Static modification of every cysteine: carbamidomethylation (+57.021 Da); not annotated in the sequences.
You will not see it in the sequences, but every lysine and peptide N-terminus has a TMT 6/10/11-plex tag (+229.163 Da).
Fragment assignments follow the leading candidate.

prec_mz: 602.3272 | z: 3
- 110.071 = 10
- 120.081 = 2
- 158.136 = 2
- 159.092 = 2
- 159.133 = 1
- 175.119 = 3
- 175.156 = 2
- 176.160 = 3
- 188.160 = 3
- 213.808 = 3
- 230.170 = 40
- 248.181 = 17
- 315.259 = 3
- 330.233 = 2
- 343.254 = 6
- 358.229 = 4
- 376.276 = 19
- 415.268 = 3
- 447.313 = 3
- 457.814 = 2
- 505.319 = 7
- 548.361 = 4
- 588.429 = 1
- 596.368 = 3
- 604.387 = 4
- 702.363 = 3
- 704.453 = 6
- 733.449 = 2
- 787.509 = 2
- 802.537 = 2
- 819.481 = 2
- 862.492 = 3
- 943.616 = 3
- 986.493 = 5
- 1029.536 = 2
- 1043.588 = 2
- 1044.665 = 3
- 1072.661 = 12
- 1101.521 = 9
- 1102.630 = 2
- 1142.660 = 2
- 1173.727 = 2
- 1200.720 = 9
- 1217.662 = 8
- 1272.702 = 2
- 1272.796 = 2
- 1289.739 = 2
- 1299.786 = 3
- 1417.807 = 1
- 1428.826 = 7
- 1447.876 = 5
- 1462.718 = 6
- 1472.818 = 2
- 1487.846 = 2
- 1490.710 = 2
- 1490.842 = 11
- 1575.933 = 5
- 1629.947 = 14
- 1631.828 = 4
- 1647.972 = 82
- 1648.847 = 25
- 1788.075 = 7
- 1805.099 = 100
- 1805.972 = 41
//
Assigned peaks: 230.170 cleaved tag | 376.276 y1 | 1101.521 b7 | 343.254 b1 | 1462.718 y11 | 704.453 y5 | 986.493 b6 | 548.361 y3 | 447.313 y2 | 315.259 a1 | 819.481 y6
Leading candidate: LPCRDDDGVTAK
Assignment confidence: 0.90
PTMs: only the fixed ones
Molecular formula: C70[13C]8H131N19[15N]2O25S
Calculated mass: 1803.9555 Da
Precursor mass error: +2.4 ppm
Share of listed intensity explained: 19%
Protein: ARF GTPase-activating protein GIT1 (GIT1, Q9Y2X7)
Location: 120-131
Organism: Homo sapiens
Observed mass: 1803.960 Da
Order not fixed by the main ion series: P2-D6, G8-V9

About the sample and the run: The sample derives from Homo sapiens. Recorded for this sample: material: esophageal biopsy; multiplexed: Barrett's esophagus, paired adjacent normal and non-Barrett's control biopsies. Protease: trypsin. Acquisition was done on Q Exactive HF-X. Fragments with a clear isotope pattern were recalculated as singly charged ions.